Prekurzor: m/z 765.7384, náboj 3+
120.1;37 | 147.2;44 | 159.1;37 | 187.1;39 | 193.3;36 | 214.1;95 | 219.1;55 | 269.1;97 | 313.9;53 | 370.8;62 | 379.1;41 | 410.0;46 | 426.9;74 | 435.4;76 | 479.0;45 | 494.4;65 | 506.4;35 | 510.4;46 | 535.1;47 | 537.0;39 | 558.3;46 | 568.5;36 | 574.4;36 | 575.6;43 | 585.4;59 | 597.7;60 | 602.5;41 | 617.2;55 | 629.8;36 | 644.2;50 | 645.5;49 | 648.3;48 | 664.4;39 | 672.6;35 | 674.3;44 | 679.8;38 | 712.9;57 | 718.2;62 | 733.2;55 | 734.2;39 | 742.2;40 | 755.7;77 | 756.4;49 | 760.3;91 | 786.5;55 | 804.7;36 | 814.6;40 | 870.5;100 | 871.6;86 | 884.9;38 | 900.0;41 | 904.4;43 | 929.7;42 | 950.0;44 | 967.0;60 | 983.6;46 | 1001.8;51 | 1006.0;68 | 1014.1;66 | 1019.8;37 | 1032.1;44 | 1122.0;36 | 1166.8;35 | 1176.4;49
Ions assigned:
ion	m/z
y1	147.2
immonium W	159.1
b2	269.1
b4	510.4
y9^2+	585.4
y6	733.2
y12^2+	755.7
b6	786.5
y7	870.5
y15^2+	950.0
y8	983.6
y16^2+	1014.1
Top hit: HMQIIYLINWLHLEEQSK
Confidence: 98%
PTMs: none
Theoretical neutral mass: 2294.1882 Da
Intensity explained: 22%
Cleavages seen: 9 of 17
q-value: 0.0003
Neutral mass: 2294.193 Da

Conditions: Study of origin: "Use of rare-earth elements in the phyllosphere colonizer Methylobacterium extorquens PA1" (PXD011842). organism=Methylorubrum extorquens PA1. Conditions of this sample: strain: PA1; material: bacterial cells. Proteolysis: trypsin. Run on Orbitrap Fusion, fragmented with HCD. MS2 resolution: low (0.5 m/z tolerance).